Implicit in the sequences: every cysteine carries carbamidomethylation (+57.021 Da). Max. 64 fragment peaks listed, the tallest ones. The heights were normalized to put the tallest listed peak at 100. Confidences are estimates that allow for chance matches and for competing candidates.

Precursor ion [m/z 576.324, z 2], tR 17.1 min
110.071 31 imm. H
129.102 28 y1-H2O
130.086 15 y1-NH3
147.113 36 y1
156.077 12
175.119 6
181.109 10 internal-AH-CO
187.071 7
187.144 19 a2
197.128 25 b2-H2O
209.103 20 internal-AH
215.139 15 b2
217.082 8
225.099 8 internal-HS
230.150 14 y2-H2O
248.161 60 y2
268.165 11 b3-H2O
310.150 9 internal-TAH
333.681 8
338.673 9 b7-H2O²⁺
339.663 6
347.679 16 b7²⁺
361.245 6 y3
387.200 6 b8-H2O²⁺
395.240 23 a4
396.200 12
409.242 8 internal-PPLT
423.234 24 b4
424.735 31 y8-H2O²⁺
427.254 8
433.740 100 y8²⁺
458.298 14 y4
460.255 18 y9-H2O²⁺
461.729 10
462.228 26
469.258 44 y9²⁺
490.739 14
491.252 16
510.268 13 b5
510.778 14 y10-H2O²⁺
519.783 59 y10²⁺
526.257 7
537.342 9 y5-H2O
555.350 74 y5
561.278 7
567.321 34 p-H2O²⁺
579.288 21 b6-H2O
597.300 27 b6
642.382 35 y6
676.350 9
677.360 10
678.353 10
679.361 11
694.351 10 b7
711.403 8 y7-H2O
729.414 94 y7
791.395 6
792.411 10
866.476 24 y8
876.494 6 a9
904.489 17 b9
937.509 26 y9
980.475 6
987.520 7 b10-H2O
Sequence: ITAHSSPPLTK (confidence 0.99)
Elemental formula: C51H86N14O16
Monoisotopic mass: 1150.6346 Da
Intensity explained: 84%

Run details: The sample: run type: standard. Dissociation method: HCD. No biological sample was used; the peptides were synthesised.